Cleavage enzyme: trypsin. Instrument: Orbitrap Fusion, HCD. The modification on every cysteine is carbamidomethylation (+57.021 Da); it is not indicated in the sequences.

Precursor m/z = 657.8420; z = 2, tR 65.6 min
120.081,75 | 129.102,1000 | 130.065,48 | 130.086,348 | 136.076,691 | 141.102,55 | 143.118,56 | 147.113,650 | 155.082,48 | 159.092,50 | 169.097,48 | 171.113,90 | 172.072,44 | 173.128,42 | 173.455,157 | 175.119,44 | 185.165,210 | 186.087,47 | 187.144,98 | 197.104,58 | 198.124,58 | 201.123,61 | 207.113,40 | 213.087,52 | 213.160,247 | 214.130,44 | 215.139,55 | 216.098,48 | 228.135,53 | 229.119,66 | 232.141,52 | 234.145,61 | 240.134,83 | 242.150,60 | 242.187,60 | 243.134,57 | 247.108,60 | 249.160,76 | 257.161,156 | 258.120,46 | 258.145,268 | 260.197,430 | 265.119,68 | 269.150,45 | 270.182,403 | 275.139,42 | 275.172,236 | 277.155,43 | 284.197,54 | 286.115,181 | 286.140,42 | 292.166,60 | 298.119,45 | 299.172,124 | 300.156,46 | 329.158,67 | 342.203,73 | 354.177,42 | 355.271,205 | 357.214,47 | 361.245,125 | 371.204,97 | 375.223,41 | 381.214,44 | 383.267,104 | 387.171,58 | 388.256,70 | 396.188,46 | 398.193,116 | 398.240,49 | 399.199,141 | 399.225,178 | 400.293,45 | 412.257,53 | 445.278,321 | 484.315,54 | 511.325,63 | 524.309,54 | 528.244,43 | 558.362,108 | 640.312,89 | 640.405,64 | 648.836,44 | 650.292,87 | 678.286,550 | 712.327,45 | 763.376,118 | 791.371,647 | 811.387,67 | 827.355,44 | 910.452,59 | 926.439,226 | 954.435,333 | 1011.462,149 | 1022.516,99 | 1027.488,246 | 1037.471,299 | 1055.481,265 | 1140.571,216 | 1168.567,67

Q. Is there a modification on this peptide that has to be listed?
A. Modifications to report: none.

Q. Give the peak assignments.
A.
147.113 y1 +K
260.197 y2 +L
361.245 y3 +T
524.309 y4 +Y
214.130 b2 +GR
329.158 b3 +D
678.286 b6 +YGE
791.371 b7 +L
396.188 b7^2
954.435 b8 +Y
1055.481 b9 +T
528.244 b9^2
1168.567 b10 +L
129.102 y1-H2O
130.086 y1-NH3
242.187 y2-H2O
197.104 b2-NH3
1037.471 b9-H2O
650.292 a6
763.376 a7
926.439 a8
1027.488 a9
1140.571 a10
648.836 precursor-H2O^2
300.156 internal-GEL
136.076 imm. Y

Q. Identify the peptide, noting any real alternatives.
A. GRDYGELYTLK
Match probability: 99%